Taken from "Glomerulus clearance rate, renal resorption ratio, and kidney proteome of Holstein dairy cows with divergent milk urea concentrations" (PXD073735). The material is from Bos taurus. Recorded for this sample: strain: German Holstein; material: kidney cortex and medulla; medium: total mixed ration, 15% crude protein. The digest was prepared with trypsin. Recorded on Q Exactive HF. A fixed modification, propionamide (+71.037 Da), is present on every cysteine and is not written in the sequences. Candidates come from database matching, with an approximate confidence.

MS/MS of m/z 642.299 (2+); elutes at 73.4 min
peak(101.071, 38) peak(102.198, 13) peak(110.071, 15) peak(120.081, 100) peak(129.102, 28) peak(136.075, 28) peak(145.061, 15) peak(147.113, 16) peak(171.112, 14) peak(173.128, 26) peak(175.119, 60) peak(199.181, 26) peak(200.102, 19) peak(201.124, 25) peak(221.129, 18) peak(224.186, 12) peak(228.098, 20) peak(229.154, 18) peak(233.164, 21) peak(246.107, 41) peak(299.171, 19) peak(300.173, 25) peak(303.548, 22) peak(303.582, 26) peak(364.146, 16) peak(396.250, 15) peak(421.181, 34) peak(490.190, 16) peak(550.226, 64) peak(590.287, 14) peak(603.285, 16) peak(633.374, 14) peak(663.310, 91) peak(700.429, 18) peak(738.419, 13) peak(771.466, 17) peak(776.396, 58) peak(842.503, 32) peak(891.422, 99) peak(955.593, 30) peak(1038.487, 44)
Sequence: SGTFDLLEMDR
Confidence in the match: almost certain, 99%
Chemical formula: C54H86N14O20S | Explained intensity: 53% | Cleavages seen: 8 of 10 | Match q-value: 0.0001 | Observed mass: 1282.583 Da | Stretches of unproven order: S1-G2, M9-D10
Assignments:
peak(101.071, 38)(unknown) peak(102.198, 13)(unknown) peak(110.071, 15)(unknown) peak(120.081, 100)(F immonium) peak(129.102, 28)(unknown) peak(136.075, 28)(unknown) peak(145.061, 15)(b2) peak(147.113, 16)(unknown) peak(171.112, 14)(unknown) peak(173.128, 26)(unknown) peak(175.119, 60)(y1) peak(199.181, 26)(unknown) peak(200.102, 19)(unknown) peak(201.124, 25)(unknown) peak(221.129, 18)(unknown) peak(224.186, 12)(unknown) peak(228.098, 20)(b3-H2O) peak(229.154, 18)(unknown) peak(233.164, 21)(unknown) peak(246.107, 41)(b3) peak(299.171, 19)(unknown) peak(300.173, 25)(unknown) peak(303.548, 22)(unknown) peak(303.582, 26)(unknown) peak(364.146, 16)(internal TFD) peak(396.250, 15)(unknown) peak(421.181, 34)(y3) peak(490.190, 16)(b5-H2O) peak(550.226, 64)(y4) peak(590.287, 14)(unknown) peak(603.285, 16)(unknown) peak(633.374, 14)(unknown) peak(663.310, 91)(y5) peak(700.429, 18)(unknown) peak(738.419, 13)(unknown) peak(771.466, 17)(unknown) peak(776.396, 58)(y6) peak(842.503, 32)(unknown) peak(891.422, 99)(y7) peak(955.593, 30)(unknown) peak(1038.487, 44)(y8)